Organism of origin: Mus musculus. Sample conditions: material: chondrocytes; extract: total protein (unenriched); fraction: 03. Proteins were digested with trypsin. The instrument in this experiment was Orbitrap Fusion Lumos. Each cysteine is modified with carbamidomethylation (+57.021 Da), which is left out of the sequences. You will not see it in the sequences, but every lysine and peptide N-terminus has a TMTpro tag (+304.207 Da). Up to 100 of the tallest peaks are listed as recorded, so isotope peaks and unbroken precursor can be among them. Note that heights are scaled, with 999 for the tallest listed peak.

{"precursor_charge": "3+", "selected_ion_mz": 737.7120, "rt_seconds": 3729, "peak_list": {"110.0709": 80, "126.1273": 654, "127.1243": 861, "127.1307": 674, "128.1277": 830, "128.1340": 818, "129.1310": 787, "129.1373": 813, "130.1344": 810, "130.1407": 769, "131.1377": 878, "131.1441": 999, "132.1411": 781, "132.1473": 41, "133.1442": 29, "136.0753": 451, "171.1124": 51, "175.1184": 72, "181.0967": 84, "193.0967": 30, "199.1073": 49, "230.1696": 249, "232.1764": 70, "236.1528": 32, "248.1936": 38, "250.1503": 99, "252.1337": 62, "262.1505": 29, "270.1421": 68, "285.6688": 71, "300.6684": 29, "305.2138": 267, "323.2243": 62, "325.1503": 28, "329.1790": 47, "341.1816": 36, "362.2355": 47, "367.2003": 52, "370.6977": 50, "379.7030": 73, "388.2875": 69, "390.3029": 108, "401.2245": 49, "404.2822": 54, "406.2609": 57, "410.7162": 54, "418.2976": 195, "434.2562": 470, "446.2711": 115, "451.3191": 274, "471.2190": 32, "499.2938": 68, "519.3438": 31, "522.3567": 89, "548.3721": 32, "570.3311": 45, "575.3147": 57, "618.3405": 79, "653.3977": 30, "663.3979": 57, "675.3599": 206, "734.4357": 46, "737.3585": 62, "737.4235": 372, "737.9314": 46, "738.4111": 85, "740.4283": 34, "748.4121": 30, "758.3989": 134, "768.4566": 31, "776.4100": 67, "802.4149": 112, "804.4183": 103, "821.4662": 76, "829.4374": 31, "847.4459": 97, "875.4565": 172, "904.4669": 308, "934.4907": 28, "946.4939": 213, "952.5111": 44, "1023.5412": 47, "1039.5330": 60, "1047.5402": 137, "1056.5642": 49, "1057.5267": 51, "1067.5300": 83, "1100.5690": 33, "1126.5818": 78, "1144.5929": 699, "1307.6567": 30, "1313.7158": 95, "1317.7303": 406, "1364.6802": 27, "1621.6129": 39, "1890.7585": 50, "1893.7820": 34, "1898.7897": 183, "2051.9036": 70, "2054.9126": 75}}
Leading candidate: EPSGTAGYPTAAQTEALSR
Posterior probability: 99%
Modified residues: only the fixed ones
Elemental formula: C88[13C]7H152N24[15N]2O34
Matched intensity: 77%
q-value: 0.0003
Protein: Cytoplasmic tRNA 2-thiolation protein 2 (Ctu2, Q3U308)
Location: 215-233
Protein's organism: Mus musculus
Precursor neutral mass: 2210.114 Da
Stretches of unproven order: P2-S3, Q13-T14, A16-L17
Assignments:
175.1184: y1+
262.1505: y2+
446.2711: y4+
575.3147: y5+
804.4183: y7+
875.4565: y8+
946.4939: y9+
1047.5402: y10+
1144.5929: y11+
1307.6567: y12+
1364.6802: y13+
434.2562: b1+
618.3405: b3+
675.3599: b4+
776.4100: b5+
847.4459: b6+
904.4669: b7+
1067.5300: b8+
1126.5818: y11-H2O+
758.3989: b5-H2O+
829.4374: b6-H2O+
406.2609: a1+
748.4121: a5+
1039.5330: a8+
171.1124: internal-PT-CO
181.0967: internal-PT-H2O
199.1073: internal-PT
252.1337: internal-PTA-H2O
270.1421: internal-PTA
341.1816: internal-PTAA
471.2190: internal-PSGTAG
136.0753: imm. Y
305.2138: whole tag
126.1273: tag reporter
127.1243: tag reporter
127.1307: tag reporter
128.1277: tag reporter
128.1340: tag reporter
129.1310: tag reporter
129.1373: tag reporter
130.1344: tag reporter
130.1407: tag reporter
131.1377: tag reporter
131.1441: tag reporter
132.1411: tag reporter
132.1473: tag reporter
133.1442: tag reporter